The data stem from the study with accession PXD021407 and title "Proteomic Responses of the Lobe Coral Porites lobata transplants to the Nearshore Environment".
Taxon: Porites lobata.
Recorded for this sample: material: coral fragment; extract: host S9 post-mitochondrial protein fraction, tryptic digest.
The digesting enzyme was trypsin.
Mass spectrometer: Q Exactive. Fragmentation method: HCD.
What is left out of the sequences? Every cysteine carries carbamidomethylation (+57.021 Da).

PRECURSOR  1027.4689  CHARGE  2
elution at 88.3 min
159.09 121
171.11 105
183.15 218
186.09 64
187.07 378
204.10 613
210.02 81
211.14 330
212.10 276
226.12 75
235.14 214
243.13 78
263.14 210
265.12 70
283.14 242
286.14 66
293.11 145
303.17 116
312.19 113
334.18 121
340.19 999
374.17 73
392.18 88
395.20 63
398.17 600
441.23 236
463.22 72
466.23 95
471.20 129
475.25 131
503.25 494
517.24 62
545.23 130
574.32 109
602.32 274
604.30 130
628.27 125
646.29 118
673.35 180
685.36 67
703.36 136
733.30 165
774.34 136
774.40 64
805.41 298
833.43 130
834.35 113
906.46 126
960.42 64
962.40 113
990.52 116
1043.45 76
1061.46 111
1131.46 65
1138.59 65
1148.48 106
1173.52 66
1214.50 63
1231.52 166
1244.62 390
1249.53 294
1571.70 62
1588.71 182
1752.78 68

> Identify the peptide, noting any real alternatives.
GMPNADFTQWTPLEYVAN (confidence 0.99)

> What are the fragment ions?
ion	m/z
y2	204.10
y3	303.17
y4	466.23
y7	805.41
y8	906.46
b5	471.20
b7	733.30
b8	834.35
b9	962.40
b10	1148.48
b11	1249.53
b14	1588.71
y2-H2O	186.09
y2-NH3	187.07
y3-NH3	286.14
b10-NH3	1131.46
b11-H2O	1231.52
internal PNA	283.14
internal TPL	312.19
internal YVA	334.18
internal PLE	340.19
internal EYV-H2O	374.17
internal EYV	392.18
internal PNAD	398.17
internal TPLE	441.23
internal EYVA	463.22
internal PLEY	503.25
internal TQWT	517.24
internal PNADF	545.23
internal PLEYV	602.32
internal PNADFT	646.29
internal PLEYVA	673.35
W immonium	159.09

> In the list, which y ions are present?
y2, y3, y4, y7 and y8.

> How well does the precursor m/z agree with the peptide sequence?
The deviation from the calculated m/z of 1027.4698 is -0.9 ppm.

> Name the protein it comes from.
Dihydropteridine reductase (PLOB_00025115, A0ABN8MTD1), residues 186 to 203.

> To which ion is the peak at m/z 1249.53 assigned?
m/z 1249.53 represents b11, namely the first 11 residues (GMPNADFTQWT), charge 1+.